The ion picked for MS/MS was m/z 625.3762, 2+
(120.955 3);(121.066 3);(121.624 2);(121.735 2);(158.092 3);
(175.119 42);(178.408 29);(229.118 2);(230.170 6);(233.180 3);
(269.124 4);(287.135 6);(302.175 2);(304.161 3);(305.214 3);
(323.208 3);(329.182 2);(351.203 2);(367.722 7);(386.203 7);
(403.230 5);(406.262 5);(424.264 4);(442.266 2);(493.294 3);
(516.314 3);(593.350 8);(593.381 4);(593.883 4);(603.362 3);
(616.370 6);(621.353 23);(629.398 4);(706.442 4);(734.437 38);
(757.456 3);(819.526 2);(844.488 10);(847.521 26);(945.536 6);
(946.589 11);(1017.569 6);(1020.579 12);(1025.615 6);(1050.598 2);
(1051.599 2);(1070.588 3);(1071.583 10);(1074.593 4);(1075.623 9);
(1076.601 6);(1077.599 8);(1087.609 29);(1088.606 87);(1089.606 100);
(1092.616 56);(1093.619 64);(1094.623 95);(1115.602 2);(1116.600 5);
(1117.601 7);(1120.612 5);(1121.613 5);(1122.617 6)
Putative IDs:
1. (tmtpro)-TSQLIVER | 99%
Modified residues: a TMTpro tag on the N-terminus
Theoretical neutral mass: 1248.7362 Da
Error: +1.3 ppm
Share of listed intensity explained: 26%
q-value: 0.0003
Protein: Synaptobrevin homolog YKT6 (YKT6, O15498)
Residues: 43-50
Residues whose order the peaks leave open: none
Matched peaks:
(120.955 3) (n/a);(121.066 3) (n/a);(121.624 2) (n/a);(121.735 2) (n/a);(158.092 3) (y1-17);
(175.119 42) (y1);(178.408 29) (n/a);(229.118 2) (n/a);(230.170 6) (n/a);(233.180 3) (n/a);
(269.124 4) (n/a);(287.135 6) (y2-17);(302.175 2) (n/a);(304.161 3) (y2);(305.214 3) (cleaved tag);
(323.208 3) (n/a);(329.182 2) (SQL internal);(351.203 2) (n/a);(367.722 7) (n/a);(386.203 7) (y3-17);
(403.230 5) (y3);(406.262 5) (b1);(424.264 4) (n/a);(442.266 2) (SQLI internal);(493.294 3) (b2);
(516.314 3) (y4);(593.350 8) (n/a);(593.381 4) (n/a);(593.883 4) (n/a);(603.362 3) (n/a);
(616.370 6) (precursor-18(2+));(621.353 23) (b3);(629.398 4) (y5);(706.442 4) (a4);(734.437 38) (b4);
(757.456 3) (y6);(819.526 2) (a5);(844.488 10) (y7);(847.521 26) (b5);(945.536 6) (n/a);
(946.589 11) (b6);(1017.569 6) (n/a);(1020.579 12) (n/a);(1025.615 6) (n/a);(1050.598 2) (n/a);
(1051.599 2) (n/a);(1070.588 3) (n/a);(1071.583 10) (n/a);(1074.593 4) (n/a);(1075.623 9) (b7);
(1076.601 6) (n/a);(1077.599 8) (n/a);(1087.609 29) (n/a);(1088.606 87) (n/a);(1089.606 100) (n/a);
(1092.616 56) (n/a);(1093.619 64) (n/a);(1094.623 95) (n/a);(1115.602 2) (n/a);(1116.600 5) (n/a);
(1117.601 7) (n/a);(1120.612 5) (n/a);(1121.613 5) (n/a);(1122.617 6) (n/a)

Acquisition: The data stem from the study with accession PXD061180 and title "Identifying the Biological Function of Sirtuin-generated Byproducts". Sample species: Homo sapiens. Recorded for this sample: strain: HCT116; material: cell lysate; extract: soluble fraction after 48-58 °C heat gradient; multiplexed treatments: water control, O-acetyl-ADP-ribose, ADP-ribose, nicotinamide, NAD, AMP (1 mM each). The sample was digested using trypsin. For these measurements the instrument was Orbitrap Fusion Lumos and fragmentation was done by HCD.